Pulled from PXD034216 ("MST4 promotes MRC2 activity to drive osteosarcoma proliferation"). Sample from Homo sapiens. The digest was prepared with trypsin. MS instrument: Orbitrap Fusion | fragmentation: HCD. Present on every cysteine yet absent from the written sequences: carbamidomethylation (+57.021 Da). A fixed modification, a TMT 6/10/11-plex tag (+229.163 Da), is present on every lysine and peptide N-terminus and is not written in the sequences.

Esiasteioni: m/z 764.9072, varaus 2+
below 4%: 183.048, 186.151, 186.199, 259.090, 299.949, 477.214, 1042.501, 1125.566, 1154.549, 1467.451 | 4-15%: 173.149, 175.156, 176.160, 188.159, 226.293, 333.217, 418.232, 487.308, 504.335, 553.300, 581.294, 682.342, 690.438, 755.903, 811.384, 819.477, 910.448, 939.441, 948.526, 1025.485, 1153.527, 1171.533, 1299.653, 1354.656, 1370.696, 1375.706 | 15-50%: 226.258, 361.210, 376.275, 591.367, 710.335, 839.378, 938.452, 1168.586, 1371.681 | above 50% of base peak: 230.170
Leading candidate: MGYEEVSQK, 0.99
Formula: C61[13C]8H111N13[15N]2O21S | Error: -0.7 ppm | Matched intensity: 73% | Bond coverage: 8 of 8 | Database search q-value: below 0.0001 | Taxon: Homo sapiens
Fragment annotation:
376.275 → y1
504.335 → y2
591.367 → y3
690.438 → y4
819.477 → y5
948.526 → y6
1168.586 → y8
361.210 → b1
418.232 → b2
581.294 → b3
710.335 → b4
839.378 → b5
938.452 → b6
1025.485 → b7
1153.527 → b8
487.308 → y2-NH3
333.217 → a1
553.300 → a3
682.342 → a4
811.384 → a5
910.448 → a6
755.903 → parent-H2O²⁺
259.090 → internal EE
230.170 → cleaved tag